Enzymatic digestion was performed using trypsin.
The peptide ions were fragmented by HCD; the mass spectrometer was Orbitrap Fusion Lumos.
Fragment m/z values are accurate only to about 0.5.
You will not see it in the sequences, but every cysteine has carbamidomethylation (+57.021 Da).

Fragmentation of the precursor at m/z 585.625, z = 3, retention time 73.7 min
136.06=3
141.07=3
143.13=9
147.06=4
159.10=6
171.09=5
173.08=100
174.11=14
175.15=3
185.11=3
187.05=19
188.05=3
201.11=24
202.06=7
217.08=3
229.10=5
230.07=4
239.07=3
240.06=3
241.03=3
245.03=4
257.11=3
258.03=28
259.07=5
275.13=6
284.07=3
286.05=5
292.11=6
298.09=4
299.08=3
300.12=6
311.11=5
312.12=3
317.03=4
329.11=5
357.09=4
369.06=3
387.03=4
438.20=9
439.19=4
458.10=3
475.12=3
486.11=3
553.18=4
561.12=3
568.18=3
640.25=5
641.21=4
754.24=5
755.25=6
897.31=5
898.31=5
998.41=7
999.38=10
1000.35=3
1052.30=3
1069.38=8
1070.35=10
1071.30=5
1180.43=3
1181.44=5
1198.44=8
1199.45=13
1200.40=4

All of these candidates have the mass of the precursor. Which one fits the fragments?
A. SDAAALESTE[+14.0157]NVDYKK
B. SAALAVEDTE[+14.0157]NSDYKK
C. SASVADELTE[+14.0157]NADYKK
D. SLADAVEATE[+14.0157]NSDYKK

The answer is D, SLADAVEATE[+14.0157]NSDYKK. A count of matched b and y ions gives 4 for A, 10 for B, 6 for C and 13 for D.

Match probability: 0.90
Identified fragments:
ion	m/z
a2	173.08
y2-NH3	258.03
b2	201.11
y3	438.20
y9	1069.38
y10	1198.44
y8	998.41
y2	275.13
y7	897.31
y6	754.24
y10-NH3	1181.44
y5	640.25
y1	147.06
b4	387.03
y4	553.18
b5	458.10
b4-H2O	369.06
Y immonium	136.06
y10-H2O	1180.43
y2-H2O	257.11